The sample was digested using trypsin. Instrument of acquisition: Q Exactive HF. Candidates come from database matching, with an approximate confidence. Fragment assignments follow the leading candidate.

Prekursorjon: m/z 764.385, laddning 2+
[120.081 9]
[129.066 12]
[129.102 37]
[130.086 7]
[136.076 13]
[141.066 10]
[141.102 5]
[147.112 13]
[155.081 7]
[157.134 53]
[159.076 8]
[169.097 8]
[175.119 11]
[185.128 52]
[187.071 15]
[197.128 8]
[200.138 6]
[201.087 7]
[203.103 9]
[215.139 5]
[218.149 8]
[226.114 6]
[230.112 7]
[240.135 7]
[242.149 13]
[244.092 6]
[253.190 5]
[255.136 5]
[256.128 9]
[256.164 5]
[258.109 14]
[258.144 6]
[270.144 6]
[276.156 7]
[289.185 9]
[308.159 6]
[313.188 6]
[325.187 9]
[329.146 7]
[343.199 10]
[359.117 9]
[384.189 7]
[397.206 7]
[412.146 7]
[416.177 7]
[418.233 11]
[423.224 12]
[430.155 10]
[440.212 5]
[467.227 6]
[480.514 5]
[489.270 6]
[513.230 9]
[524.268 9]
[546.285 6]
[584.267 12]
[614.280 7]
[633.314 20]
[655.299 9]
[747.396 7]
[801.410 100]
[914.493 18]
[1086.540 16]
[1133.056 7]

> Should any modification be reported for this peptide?
No, there is none to report.

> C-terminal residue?
It is lysine (K).

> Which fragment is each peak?
129.066 -> internal-AG | 129.102 -> y1-H2O | 130.086 -> y1-NH3 | 141.066 -> internal-AS-H2O | 141.102 -> internal-PA-CO | 147.112 -> y1 | 157.134 -> a2 | 159.076 -> internal-AS | 169.097 -> internal-PA | 185.128 -> b2 | 187.071 -> internal-GE | 200.138 -> y2-H2O | 201.087 -> internal-AE | 218.149 -> y2 | 242.149 -> internal-LAG | 244.092 -> internal-GEG | 256.128 -> internal-PAS | 256.164 -> b3 | 258.109 -> internal-AGE | 289.185 -> y3 | 313.188 -> b4 | 329.146 -> internal-GAEA | 359.117 -> internal-GEGD | 384.189 -> internal-PASGA | 397.206 -> internal-DLPA | 418.233 -> y4 | 489.270 -> y5 | 513.230 -> internal-PASGAE | 546.285 -> y6 | 614.280 -> b7 | 633.314 -> y7 | 801.410 -> y9 | 914.493 -> y10 | 1086.540 -> y12

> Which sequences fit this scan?
ALAGEGDLPASGAEAAK
Posterior probability: 99%

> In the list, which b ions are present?
b2, b3, b4 and b7.

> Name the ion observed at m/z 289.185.
Ion: y3. m/z: 289.185. Corresponds to the last 3 residues (AAK), charge 1+.

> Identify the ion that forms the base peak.
m/z 801.410: y9, the last 9 residues (PASGAEAAK), charge 1+.